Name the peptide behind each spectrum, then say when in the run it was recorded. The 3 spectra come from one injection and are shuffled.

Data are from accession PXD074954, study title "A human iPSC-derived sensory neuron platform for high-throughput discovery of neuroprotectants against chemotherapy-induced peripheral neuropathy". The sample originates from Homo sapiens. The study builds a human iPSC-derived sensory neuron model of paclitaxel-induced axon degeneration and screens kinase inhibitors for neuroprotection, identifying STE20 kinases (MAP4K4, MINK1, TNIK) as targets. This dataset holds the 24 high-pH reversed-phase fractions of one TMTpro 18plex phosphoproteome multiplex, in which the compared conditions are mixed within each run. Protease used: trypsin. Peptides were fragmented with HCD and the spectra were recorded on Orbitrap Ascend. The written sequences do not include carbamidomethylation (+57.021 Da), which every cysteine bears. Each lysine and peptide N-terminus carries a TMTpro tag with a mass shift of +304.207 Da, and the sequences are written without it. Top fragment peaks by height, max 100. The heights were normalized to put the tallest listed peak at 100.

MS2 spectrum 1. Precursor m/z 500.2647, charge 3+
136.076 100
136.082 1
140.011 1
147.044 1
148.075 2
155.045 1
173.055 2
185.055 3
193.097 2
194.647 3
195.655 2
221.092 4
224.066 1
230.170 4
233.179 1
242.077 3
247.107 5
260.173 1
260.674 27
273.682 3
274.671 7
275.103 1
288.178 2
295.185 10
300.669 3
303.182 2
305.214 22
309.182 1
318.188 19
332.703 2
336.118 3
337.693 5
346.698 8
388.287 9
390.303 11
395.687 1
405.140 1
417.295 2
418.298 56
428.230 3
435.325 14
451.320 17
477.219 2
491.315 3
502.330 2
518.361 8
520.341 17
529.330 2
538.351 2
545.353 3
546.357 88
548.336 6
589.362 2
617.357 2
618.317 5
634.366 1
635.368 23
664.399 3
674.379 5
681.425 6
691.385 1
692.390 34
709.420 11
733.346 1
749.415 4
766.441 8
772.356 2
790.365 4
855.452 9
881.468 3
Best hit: LQYGDS[Phospho]K
Estimated probability: 99%
What each peak is:
m/z 136.076: immonium Y
m/z 173.055: internal GD
m/z 193.097: internal YG-CO
m/z 221.092: internal YG
m/z 260.674: y2-H3PO4^2
m/z 305.214: tag ion
m/z 318.188: y3-H3PO4^2
m/z 336.118: internal YGD
m/z 346.698: y4-H3PO4^2
m/z 390.303: a1
m/z 395.687: y4^2
m/z 418.298: b1
m/z 428.230: y5-H3PO4^2
m/z 451.320: y1
m/z 477.219: y5^2
m/z 518.361: a2
m/z 520.341: y2-H3PO4
m/z 529.330: b2-NH3
m/z 546.357: b2
m/z 618.317: y2
m/z 635.368: y3-H3PO4
m/z 681.425: a3
m/z 692.390: b3-NH3
m/z 709.420: b3
m/z 733.346: y3
m/z 749.415: b4-NH3
m/z 766.441: b4
m/z 772.356: y4-H2O
m/z 790.365: y4
m/z 855.452: y5-H3PO4
m/z 881.468: b5
Elution time: 42.5 minutes

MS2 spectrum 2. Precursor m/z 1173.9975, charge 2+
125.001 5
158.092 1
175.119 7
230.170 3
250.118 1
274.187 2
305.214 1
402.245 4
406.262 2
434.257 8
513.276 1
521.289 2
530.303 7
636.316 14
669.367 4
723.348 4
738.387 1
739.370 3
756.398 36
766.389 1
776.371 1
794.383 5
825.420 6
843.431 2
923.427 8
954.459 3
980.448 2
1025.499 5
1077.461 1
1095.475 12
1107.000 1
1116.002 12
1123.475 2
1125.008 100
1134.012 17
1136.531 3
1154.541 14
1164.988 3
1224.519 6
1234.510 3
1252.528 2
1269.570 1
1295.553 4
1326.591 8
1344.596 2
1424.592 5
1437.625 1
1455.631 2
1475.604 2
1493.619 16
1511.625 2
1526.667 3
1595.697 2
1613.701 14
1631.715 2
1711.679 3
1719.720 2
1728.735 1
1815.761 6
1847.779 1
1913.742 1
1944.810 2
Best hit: ESDSAEGDEAES[Phospho]PEQQVR
Estimated probability: 99%
What each peak is:
m/z 158.092: y1-NH3
m/z 175.119: y1
m/z 274.187: y2
m/z 305.214: tag ion
m/z 402.245: y3
m/z 406.262: a1
m/z 434.257: b1
m/z 513.276: y4-NH3
m/z 521.289: b2
m/z 530.303: y4
m/z 636.316: b3
m/z 723.348: b4
m/z 738.387: y6-H2O
m/z 739.370: y6-NH3
m/z 756.398: y6
m/z 766.389: a5
m/z 776.371: b5-H2O
m/z 794.383: b5
m/z 825.420: y7-H3PO4
m/z 923.427: b6
m/z 954.459: y8-H3PO4
m/z 980.448: b7
m/z 1025.499: y9-H3PO4
m/z 1077.461: b8-H2O
m/z 1095.475: b8
m/z 1123.475: y9
m/z 1125.008: precursor-H3PO4^2
m/z 1154.541: y10-H3PO4
m/z 1164.988: precursor-H2O^2
m/z 1224.519: b9
m/z 1234.510: y10-H2O
m/z 1252.528: y10
m/z 1269.570: y11-H3PO4
m/z 1295.553: b10
m/z 1326.591: y12-H3PO4
m/z 1424.592: b11
m/z 1455.631: y13-H3PO4
m/z 1493.619: b12-H3PO4
m/z 1526.667: y14-H3PO4
m/z 1613.701: y15-H3PO4
m/z 1711.679: y15
m/z 1719.720: b14-H3PO4
m/z 1728.735: y16-H3PO4
m/z 1815.761: y17-H3PO4
m/z 1847.779: b15-H3PO4
m/z 1913.742: y17
Elution time: 29.4 minutes

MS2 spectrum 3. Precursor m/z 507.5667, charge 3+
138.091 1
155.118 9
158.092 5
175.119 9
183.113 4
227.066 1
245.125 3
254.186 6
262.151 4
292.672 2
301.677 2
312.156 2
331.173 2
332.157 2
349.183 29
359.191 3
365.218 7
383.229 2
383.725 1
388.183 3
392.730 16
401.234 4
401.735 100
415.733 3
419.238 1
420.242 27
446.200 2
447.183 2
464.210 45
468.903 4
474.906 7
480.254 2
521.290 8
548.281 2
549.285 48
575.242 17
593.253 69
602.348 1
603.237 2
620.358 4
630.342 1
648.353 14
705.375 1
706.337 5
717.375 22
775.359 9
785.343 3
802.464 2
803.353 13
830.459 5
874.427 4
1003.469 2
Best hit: DEVS[Phospho]LEDSSR
Estimated probability: 99%
What each peak is:
m/z 158.092: y1-NH3
m/z 175.119: y1
m/z 245.125: y2-NH3
m/z 262.151: y2
m/z 331.173: y3-H2O
m/z 332.157: y3-NH3
m/z 349.183: y3
m/z 388.183: y7-H3PO4^2
m/z 420.242: b1
m/z 446.200: y4-H2O
m/z 447.183: y4-NH3
m/z 464.210: y4
m/z 474.906: precursor-H3PO4^3
m/z 521.290: a2
m/z 549.285: b2
m/z 575.242: y5-H2O
m/z 593.253: y5
m/z 620.358: a3
m/z 630.342: b3-H2O
m/z 648.353: b3
m/z 706.337: y6
m/z 717.375: b4-H3PO4
m/z 775.359: y7-H3PO4
m/z 830.459: b5-H3PO4
m/z 874.427: y8-H3PO4
m/z 1003.469: y9-H3PO4
Elution time: 35.4 minutes